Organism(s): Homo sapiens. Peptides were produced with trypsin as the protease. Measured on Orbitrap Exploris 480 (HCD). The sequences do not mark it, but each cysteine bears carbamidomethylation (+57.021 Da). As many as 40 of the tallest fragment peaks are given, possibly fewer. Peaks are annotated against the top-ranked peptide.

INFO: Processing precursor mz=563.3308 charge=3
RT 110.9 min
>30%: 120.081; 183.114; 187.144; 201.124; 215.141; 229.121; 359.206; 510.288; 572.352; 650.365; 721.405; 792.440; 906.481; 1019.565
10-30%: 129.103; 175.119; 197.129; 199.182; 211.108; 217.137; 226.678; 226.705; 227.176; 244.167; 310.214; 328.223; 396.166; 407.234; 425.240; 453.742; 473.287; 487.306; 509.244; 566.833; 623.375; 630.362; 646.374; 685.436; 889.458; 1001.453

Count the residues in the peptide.
15 residues.

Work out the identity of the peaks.
175.119	y1
359.206	y3
487.306	y4
650.365	y5
721.405	y6
792.440	y7
906.481	y8
453.742	y8²⁺
1019.565	y9
510.288	y9²⁺
566.833	y10²⁺
623.375	y11²⁺
229.121	b2
889.458	y8-NH3
211.108	b2-H2O
425.240	b4-H2O
201.124	a2
187.144	int LT-CO
197.129	int LT-H2O
199.182	int LL-CO
215.141	int LT
227.176	int LL
310.214	int LTL-H2O
328.223	int LTL

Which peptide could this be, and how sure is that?
EVLTLLINAAYKPSR
P(correct): 99%
Competing matches: none